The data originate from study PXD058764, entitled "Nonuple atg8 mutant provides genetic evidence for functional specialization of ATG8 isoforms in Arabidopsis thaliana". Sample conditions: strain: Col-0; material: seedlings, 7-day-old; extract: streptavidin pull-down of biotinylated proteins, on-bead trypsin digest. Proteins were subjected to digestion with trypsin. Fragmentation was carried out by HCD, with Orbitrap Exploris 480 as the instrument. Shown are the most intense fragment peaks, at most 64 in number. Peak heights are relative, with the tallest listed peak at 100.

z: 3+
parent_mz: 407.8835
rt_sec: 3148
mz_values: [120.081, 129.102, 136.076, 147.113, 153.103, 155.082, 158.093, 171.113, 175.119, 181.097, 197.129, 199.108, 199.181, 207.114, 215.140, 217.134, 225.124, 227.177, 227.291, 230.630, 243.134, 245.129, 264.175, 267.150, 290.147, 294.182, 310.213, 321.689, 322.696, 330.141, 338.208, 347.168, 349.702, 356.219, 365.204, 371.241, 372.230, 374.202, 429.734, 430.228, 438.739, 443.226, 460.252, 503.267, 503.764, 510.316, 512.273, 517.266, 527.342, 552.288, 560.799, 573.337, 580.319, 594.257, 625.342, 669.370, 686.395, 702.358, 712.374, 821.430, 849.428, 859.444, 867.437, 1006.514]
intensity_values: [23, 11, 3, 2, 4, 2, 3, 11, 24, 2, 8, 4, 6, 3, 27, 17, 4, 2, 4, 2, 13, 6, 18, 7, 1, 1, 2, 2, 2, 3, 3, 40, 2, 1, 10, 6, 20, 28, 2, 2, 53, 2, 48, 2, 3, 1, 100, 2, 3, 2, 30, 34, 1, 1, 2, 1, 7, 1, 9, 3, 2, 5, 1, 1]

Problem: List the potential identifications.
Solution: TPFFSDRPVR (almost certain)

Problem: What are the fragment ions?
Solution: y1 = 175.119; y3 = 371.241; y4 = 527.342; y4^2 = 264.175; y5^2 = 321.689; y6^2 = 365.204; y7^2 = 438.739; y8^2 = 512.273; y9^2 = 560.799; y9^3 = 374.202; b2 = 199.108; y1-NH3 = 158.093; y4-NH3 = 510.316; y5-NH3 = 625.342; y6-NH3 = 712.374; y7-NH3 = 859.444; y7-H2O^2 = 429.734; y7-NH3^2 = 430.228; y8-NH3 = 1006.514; y8-H2O^2 = 503.267; y8-NH3^2 = 503.764; y9-NH3^2 = 552.288; b2-H2O = 181.097; a2 = 171.113; internal-PV = 197.129; internal-PF-CO = 217.134; internal-PF = 245.129; internal-PFFSD = 594.257; Imm-F = 120.081